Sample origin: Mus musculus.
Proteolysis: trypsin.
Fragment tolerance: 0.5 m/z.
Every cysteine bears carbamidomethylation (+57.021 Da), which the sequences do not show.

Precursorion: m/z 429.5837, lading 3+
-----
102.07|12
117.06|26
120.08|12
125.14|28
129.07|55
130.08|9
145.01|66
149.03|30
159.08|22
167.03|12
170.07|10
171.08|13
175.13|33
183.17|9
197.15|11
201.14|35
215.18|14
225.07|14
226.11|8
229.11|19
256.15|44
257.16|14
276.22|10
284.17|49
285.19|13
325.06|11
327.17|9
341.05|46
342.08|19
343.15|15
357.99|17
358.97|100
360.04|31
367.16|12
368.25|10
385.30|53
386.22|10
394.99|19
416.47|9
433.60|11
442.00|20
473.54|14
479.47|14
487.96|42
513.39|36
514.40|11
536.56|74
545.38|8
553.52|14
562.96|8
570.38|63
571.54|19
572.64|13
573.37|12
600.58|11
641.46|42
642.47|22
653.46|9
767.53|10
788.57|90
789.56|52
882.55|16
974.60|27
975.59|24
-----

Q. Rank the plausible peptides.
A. SGAPWFKKPLR
Confidence: almost certain, 99%

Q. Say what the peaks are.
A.
ion	m/z
y1	175.13
y3	385.30
y4	513.39
y5	641.46
y6	788.57
y6 2+	394.99
y7	974.60
y7 2+	487.96
y8 2+	536.56
y10 2+	600.58
b2	145.01
a2	117.06
imm F	120.08
imm W	159.08
y3 isotope	386.22
y4 isotope	514.40
y5 isotope	642.47
y6 isotope	789.56

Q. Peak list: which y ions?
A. y1, y3, y4, y5, y6, y7, y8 and y10.

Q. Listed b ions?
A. b2.